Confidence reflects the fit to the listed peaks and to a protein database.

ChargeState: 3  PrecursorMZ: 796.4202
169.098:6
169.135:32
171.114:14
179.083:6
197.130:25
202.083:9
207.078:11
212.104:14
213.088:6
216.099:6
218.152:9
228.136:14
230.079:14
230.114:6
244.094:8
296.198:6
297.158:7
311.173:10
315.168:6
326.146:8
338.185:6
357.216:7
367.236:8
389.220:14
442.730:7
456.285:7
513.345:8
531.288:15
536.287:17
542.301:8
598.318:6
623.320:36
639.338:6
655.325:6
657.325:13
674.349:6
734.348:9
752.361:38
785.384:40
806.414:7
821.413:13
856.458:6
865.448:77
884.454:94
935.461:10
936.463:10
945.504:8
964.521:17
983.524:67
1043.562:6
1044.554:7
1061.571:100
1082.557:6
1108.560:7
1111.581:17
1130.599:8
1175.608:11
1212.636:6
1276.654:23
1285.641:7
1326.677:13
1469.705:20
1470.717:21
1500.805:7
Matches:
1) KGNLEDQVVQTNPVLESFGNAK | 0.99
Modifications: none | Chemical formula: C103H167N29O36 | Calculated mass: 2386.2129 Da | Error: +10.8 ppm | Bonds covered: 16 of 21 | Precursor neutral mass: 2386.239 Da | Residues the ladder does not order: K1-N3, L4-E5, G19-N20, A21-K22
Matched peaks:
- y2, 218.152
- y4, 389.220
- y5, 536.287
- y6, 623.320
- y7, 752.361
- y8, 865.448
- y9, 964.521
- y10, 1061.571
- y10^2+, 531.288
- y11, 1175.608
- y12, 1276.654
- y19^2+, 1044.554
- b5, 542.301
- b6, 657.325
- b7, 785.384
- b8, 884.454
- b8^2+, 442.730
- b9, 983.524
- b10, 1111.581
- b11, 1212.636
- b12, 1326.677
- y3-NH3, 315.168
- y7-H2O, 734.348
- y10-H2O, 1043.562
- b2-NH3, 169.098
- b12-NH3^2+, 655.325
- a8, 856.458
- PV-CO internal, 169.135
- PV internal, 197.130
- NP internal, 212.104
- TN internal, 216.099
- NL internal, 228.136
- QT internal, 230.114
- DQ internal, 244.094
- NPV internal, 311.173

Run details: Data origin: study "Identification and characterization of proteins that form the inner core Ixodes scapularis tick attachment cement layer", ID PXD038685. The study's record names Ixodes scapularis and Oryctolagus cuniculus. The study identifies proteins forming the inner core layer of Ixodes scapularis attachment cement, aiming to find targets whose disruption would prevent tick feeding. Cement was isolated by laser-capture microdissection from cryosections of rabbit skin biopsies at sites where adult female ticks had been attached for 6 h or 24 h, and proteins were identified by LC-MS/MS, with unfed tick mouthparts used for comparison. Sample details: extract: urea protein extract, trypsin digest. Proteins were cut into peptides with trypsin. MS used: Q Exactive HF.